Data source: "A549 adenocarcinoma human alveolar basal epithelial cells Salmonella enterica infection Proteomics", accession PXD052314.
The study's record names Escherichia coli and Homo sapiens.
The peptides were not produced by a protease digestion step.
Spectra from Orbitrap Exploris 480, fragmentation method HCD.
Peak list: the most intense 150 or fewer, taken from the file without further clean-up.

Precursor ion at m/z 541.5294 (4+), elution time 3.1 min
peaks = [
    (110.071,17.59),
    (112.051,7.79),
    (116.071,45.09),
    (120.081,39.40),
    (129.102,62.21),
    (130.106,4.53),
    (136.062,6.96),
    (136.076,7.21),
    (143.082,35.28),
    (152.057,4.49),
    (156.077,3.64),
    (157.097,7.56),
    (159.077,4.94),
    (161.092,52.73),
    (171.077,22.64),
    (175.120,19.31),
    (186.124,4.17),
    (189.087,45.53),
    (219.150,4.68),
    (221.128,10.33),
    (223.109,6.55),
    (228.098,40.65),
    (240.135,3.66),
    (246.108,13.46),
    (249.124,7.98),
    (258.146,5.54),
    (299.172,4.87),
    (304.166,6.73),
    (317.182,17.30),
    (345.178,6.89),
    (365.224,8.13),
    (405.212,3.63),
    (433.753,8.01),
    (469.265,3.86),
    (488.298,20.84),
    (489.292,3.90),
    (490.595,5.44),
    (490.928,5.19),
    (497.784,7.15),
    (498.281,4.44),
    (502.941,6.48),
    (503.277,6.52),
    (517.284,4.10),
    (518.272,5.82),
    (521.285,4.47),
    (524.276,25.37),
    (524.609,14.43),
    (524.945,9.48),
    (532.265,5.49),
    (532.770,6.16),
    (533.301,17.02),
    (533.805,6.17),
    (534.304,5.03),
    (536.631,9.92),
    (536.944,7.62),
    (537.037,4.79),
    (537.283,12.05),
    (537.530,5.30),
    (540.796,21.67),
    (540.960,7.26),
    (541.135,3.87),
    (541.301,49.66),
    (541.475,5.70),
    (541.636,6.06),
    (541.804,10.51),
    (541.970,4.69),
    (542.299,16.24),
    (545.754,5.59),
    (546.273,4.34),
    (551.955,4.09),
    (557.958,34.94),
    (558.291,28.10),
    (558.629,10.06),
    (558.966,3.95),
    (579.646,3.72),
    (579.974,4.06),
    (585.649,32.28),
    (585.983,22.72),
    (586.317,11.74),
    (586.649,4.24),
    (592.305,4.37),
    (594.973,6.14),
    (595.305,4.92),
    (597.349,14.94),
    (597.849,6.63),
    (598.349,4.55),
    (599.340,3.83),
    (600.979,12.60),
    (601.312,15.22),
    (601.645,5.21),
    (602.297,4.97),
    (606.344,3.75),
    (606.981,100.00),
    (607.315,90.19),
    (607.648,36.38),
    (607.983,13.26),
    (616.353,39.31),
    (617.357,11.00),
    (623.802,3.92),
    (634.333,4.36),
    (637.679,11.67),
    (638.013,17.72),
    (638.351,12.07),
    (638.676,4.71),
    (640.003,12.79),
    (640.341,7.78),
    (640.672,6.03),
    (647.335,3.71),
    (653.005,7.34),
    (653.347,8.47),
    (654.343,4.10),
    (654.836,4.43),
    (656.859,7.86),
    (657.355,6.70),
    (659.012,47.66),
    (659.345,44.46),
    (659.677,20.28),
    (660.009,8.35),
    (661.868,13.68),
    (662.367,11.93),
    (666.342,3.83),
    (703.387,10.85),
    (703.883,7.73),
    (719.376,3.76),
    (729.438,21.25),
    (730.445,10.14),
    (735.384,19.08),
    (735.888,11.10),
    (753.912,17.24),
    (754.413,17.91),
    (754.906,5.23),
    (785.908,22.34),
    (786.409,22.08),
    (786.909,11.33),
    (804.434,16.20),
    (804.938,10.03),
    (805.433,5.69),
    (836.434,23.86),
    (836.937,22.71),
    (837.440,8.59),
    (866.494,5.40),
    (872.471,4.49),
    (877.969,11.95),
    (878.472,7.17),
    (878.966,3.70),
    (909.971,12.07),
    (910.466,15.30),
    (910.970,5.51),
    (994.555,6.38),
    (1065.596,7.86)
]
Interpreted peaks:
mz,ion
175.120,y1
488.298,y5
616.353,y6
729.438,y7
365.224,y7^2+
866.494,y8
433.753,y8^2+
469.265,y9^2+
994.555,y10
497.784,y10^2+
1065.596,y11
533.301,y11^2+
597.349,y12^2+
661.868,y13^2+
735.384,y14^2+
490.595,y14^3+
785.908,y15^2+
524.276,y15^3+
836.434,y16^2+
557.958,y16^3+
909.971,y17^2+
606.981,y17^3+
640.003,y18^3+
659.012,y19^3+
189.087,b2
246.108,b3
345.178,b4
653.347,y13-17^2+
703.387,y14-64^2+
753.912,y15-64^2+
804.434,y16-64^2+
877.969,y17-64^2+
171.077,b2-18
228.098,b3-18
161.092,a2
317.182,a4
129.102,internal-GV-28
157.097,internal-GV
159.077,internal-TG
221.128,internal-FT-28
240.135,internal-EK-18
249.124,internal-FT
258.146,internal-EK
299.172,internal-LQG
304.166,internal-GVF
405.212,internal-TGVF
110.071,imm(H)
120.081,imm(F)
130.106,internal-GV-28 M+1
490.928,y14^3+ M+1
498.281,y10^2+ M+1
524.609,y15^3+ M+1
524.945,y15^3+ M+2
533.805,y11^2+ M+1
534.304,y11^2+ M+2
558.291,y16^3+ M+1
558.629,y16^3+ M+2
558.966,y16^3+ M+3
597.849,y12^2+ M+1
598.349,y12^2+ M+2
607.315,y17^3+ M+1
607.648,y17^3+ M+2
607.983,y17^3+ M+3
617.357,y6 M+1
640.341,y18^3+ M+1
640.672,y18^3+ M+2
659.345,y19^3+ M+1
659.677,y19^3+ M+2
660.009,y19^3+ M+3
662.367,y13^2+ M+1
703.883,y14-64^2+ M+1
730.445,y7 M+1
735.888,y14^2+ M+1
754.413,y15-64^2+ M+1
786.409,y15^2+ M+1
786.909,y15^2+ M+2
804.938,y16-64^2+ M+1
805.433,y16-64^2+ M+2
836.937,y16^2+ M+1
837.440,y16^2+ M+2
878.472,y17-64^2+ M+1
878.966,y17-64^2+ M+2
910.466,y17^2+ M+1
910.970,y17^2+ M+2
Proposed peptide: STGVFTTM[Oxidation]EKAGAHLQGGAKR
Confidence: 0.99
Elemental formula: C91H151N29O30S | Precursor mass error: -0.8 ppm | Bond coverage: 16 of 20 | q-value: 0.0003 | Protein: Glyceraldehyde-3-phosphate dehydrogenase (GAPDH, P04406) | Taxon: Homo sapiens | Measured neutral mass: 2162.088 Da